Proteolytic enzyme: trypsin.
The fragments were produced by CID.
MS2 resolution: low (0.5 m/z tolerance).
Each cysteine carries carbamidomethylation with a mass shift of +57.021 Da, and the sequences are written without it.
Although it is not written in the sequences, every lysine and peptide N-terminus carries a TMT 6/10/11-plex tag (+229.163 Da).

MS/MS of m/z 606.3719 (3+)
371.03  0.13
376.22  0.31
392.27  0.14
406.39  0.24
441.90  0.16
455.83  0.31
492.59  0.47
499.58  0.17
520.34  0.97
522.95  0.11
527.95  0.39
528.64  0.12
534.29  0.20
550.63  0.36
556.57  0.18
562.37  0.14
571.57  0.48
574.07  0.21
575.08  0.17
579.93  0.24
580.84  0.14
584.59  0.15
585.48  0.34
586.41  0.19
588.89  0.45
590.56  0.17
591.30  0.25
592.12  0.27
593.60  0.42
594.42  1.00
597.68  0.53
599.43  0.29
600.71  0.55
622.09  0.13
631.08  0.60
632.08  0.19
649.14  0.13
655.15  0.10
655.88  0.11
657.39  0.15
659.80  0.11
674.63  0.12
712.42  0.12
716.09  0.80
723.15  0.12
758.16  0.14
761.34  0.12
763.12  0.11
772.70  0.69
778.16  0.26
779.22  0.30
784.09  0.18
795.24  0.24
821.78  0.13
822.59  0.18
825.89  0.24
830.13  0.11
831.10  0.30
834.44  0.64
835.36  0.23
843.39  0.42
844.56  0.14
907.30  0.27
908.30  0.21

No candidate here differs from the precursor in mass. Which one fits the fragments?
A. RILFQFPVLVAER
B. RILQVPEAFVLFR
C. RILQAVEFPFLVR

Candidate C, RILQAVEFPFLVR.

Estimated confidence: 0.99
Marked peaks: 534.29 y4, 631.08 y5, 778.16 y6, 907.30 y7, 659.80 y11++, 455.83 b6++, 520.34 b7++, 593.60 b8++, 772.70 b11++, 821.78 b12++, 716.09 y12++ or b10++, 632.08 y5 iso1